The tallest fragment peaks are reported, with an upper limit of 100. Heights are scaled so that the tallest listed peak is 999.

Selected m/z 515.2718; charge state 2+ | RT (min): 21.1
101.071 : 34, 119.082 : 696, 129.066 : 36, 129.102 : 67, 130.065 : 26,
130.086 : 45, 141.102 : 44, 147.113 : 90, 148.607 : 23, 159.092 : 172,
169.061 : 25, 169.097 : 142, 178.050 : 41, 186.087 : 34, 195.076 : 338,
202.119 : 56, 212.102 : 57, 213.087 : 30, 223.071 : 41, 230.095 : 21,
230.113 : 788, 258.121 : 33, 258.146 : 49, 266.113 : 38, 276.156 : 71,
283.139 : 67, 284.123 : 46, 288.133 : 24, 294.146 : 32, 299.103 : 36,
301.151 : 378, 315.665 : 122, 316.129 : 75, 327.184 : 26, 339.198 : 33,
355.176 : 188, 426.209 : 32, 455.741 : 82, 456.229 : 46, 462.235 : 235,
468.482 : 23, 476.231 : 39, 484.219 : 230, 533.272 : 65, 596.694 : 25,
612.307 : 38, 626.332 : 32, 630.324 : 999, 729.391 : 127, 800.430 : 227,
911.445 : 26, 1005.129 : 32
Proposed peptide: TQAVPAWEK (prob. 99%)
Molecular formula: C47H72N12O14
Precursor error: -0.0 ppm
Intensity explained: 72%
Backbone bonds with an ion: 7 of 8
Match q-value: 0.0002
Protein: Complement C4 (LOC106573398, A0ABM3EVL7)
Observed mass: 1028.529 Da
Order taken from the database: T1-Q2
Peak annotations: y1 at 147.113, y2 at 276.156, y3 at 462.235, y4 at 533.272, y5 at 630.324, y5^2 at 315.665, y6 at 729.391, y7 at 800.430, b2 at 230.113, b3 at 301.151, y1-H2O at 129.102, y1-NH3 at 130.086, y2-H2O at 258.146, y8-H2O^2 at 455.741, b2-H2O at 212.102, b2-NH3 at 213.087, b3-H2O at 283.139, b3-NH3 at 284.123, a2 at 202.119, int PA-CO at 141.102, int PA at 169.097, int AW at 258.121, int WE-CO at 288.133, int WE at 316.129, int PAW at 355.176, int PAWE at 484.219, immonium Q at 101.071, immonium W at 159.092

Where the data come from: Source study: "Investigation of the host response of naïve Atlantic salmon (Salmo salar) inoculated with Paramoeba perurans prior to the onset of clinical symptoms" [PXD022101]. Species sampled: Salmo salar. Recorded for this sample: material: blood serum. Peptides were generated by digestion with trypsin. Data were collected with HCD fragmentation on Q Exactive.